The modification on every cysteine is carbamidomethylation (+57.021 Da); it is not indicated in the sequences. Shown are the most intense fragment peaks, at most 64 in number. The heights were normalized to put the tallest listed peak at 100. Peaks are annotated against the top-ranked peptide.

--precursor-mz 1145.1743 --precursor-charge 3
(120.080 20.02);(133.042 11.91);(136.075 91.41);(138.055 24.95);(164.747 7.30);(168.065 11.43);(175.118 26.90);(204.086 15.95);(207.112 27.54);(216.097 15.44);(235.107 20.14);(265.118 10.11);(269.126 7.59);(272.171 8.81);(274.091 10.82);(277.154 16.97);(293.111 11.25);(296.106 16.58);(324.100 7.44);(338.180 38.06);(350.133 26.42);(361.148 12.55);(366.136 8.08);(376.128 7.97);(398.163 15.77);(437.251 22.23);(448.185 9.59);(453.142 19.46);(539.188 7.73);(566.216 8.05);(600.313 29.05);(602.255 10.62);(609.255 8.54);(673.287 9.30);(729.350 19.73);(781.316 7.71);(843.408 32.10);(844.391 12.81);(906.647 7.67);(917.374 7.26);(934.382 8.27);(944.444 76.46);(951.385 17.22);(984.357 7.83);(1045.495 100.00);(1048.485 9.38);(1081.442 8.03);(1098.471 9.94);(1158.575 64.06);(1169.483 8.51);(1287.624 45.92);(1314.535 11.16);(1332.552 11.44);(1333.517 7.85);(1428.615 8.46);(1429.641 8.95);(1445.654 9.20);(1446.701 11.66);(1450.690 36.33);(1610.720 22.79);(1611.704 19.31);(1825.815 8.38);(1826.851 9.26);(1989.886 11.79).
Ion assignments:
y(1) +R 175.118
y(2) +Y 338.180
y(3) +V 437.251
y(4) +Y 600.313
y(5) +E 729.350
y(6) +N 843.408
y(7) +T 944.444
y(8) +T 1045.495
y(9) +L 1158.575
y(10) +E 1287.624
y(11) +Y 1450.690
y(12) +C 1610.720
y(14) +SQ 1825.815
b(2) +SF 235.107
b(3) +D 350.133
b(9) 951.385
b(10) +F 1098.471
b(11) +A 1169.483
b(12) +Y 1332.552
b(13) +L 1445.654
b(10)-NH3 1081.442
b(12)-H2O 1314.535
b(13)-NH3 1428.615
a(2) 207.112
int SQ 216.097
int YE-CO 265.118
int GPN 269.126
int YL 277.154
int YE 293.111
int CY-CO 296.106
int CY 324.100
int SQC 376.128
int PNGE 398.163
int NGEF 448.185
int CYE 453.142
int YSQC 539.188
F immonium 120.080
C(cam) immonium 133.042
Y immonium 136.075
Call: SFDFGPNGEFAYLYSQCYELTTNEYVYR
Assignment confidence: secure, 99%
Explained intensity: 78%; Bonds covered: 20 of 27; From protein: Glucosidase 2 subunit beta (PRKCSH, P14314); Location: 399-426; Protein's organism: Homo sapiens; Observed mass: 3432.501 Da; Cleavage: one end was not made by the enzyme; Order taken from the database: S1-F2, F4-E9, S15-Q16

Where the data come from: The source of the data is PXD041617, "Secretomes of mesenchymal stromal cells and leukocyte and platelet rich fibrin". The material is from Homo sapiens. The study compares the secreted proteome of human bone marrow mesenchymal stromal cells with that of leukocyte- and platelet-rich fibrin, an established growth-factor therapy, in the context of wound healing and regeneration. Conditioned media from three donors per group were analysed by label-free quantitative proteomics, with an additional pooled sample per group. Recorded for this sample: material: L-PRF conditioned medium; extract: conditioned medium, 3 kDa ultrafiltration. For digestion, trypsin was used. The peptide ions were fragmented by HCD; the mass spectrometer was LTQ Orbitrap Elite.